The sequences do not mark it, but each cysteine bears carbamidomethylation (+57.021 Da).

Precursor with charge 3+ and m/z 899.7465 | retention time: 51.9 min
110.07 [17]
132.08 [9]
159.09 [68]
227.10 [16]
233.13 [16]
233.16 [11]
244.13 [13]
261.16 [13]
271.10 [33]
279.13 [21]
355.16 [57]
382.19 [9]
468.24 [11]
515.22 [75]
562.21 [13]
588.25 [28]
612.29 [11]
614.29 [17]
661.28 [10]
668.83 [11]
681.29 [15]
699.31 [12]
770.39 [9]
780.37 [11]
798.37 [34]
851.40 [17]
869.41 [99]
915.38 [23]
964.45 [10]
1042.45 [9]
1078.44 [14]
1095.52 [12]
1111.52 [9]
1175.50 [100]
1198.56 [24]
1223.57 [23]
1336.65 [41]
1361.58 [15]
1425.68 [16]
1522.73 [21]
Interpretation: ELHGDFVAPEQLWPYGEDVPFHD
Reliability: 0.99
PTMs: none
Elemental formula: C126H169N29O38
Share of listed intensity explained: 84%
Cleavages seen: 12 of 22
Protein: Protein O-mannose kinase (POMK, Q9H5K3)
Species: Homo sapiens
Order not shown by the fragments: E1-F6, P9-E10, G16-D18, P20-F21, H22-D23
Peaks accounted for:
ion	m/z
H immonium	110.07
W immonium	159.09
internal PE	227.10
y2	271.10
internal PEQ	355.16
internal PFH	382.19
internal PEQL	468.24
y4	515.22
internal PYGED	562.21
y10++	588.25
b11++	612.29
y5	614.29
internal PYGEDV	661.28
b12++	668.83
y11++	681.29
b6	699.31
a7	770.39
b7-H2O	780.37
b7	798.37
b8-H2O	851.40
b8	869.41
y8	915.38
y9	1078.44
b10	1095.52
y10	1175.50
b11	1223.57
b12	1336.65
y11	1361.58
b13	1522.73

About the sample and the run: The sample was taken from Homo sapiens. The technique used to fragment the peptides was HCD.